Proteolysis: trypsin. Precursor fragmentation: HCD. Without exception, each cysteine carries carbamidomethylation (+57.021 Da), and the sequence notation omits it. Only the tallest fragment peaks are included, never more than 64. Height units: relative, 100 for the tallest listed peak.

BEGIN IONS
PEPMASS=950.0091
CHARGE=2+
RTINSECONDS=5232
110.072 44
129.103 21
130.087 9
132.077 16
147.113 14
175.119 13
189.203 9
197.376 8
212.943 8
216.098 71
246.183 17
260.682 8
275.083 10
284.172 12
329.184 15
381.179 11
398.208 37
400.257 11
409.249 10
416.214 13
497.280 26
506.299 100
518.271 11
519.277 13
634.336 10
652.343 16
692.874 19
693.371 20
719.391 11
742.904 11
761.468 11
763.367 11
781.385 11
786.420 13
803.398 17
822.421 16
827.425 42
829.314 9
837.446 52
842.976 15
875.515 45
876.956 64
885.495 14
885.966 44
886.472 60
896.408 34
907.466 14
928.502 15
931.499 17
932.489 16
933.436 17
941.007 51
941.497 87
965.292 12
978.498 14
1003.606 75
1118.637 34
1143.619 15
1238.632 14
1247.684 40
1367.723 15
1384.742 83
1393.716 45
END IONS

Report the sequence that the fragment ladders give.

For precursor m/z 950.0091 and charge 2+: neutral mass 1898.004 Da.

y series | from C-terminus | start H2O + H+ (19.018):
y1 147.113: +128.095 = K
y2 246.183: +99.070 = V
y3 409.249: +163.066 = Y
y4 506.299: +97.050 = P
y6 761.468: +255.169 = a gap, perhaps R + V
y7 875.515: +114.047 = N
y8 1003.606: +128.091 = K
y9 1118.637: +115.031 = D
y10 1247.684: +129.047 = E
y11 1384.742: +137.058 = H
Whole peptide (MH+) minus the last y ion: 514.27 = an unresolved gap

From the N-terminus, the b series, with one proton (1.007) as its origin:
b2 216.098: +215.091 = a gap, perhaps N + T, or Q + S
b3 329.184: +113.086 = L/I
b4 416.214: +87.030 = S
b6 652.343: +236.129 = a gap, perhaps H + V
b7 781.385: +129.042 = E
b8 896.408: +115.023 = D
b ion 1393.716: +497.308 = an unresolved gap

Given the precursor mass, the b ion at 416.214 and the y ion at 1384.742 break bonds that are 99.06 apart: V

Putting the steps together: [215.091 Da]LSVHEDKN[255.169 Da]PYVK. This is not a full sequence. I and L are not distinguished.

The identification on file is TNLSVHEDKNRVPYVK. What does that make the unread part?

215.091 Da is TN, whose residues add up to 215.091.
255.169 Da is RV, whose residues add up to 255.170.
Its calculated mass is 1898.001 Da, and the precursor gives 1898.004.

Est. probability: 0.99
Assigned peaks: 147.113 y1, 246.183 y2, 409.249 y3, 506.299 y4, 761.468 y6, 875.515 y7, 1003.606 y8, 1118.637 y9, 1247.684 y10, 1384.742 y11, 692.874 y11(2+), 216.098 b2, 329.184 b3, 416.214 b4, 652.343 b6, 781.385 b7, 896.408 b8, 1393.716 b12, 827.425 b14(2+), 876.956 b15(2+), 129.103 y1-18, 130.087 y1-17, 1367.723 y11-17, 398.208 b4-18, 497.280 b5-18, 634.336 b6-18, 763.367 b7-18, 941.007 precursor-18(2+), 941.497 precursor-17(2+), 110.072 immonium H, 693.371 y11(2+) M+1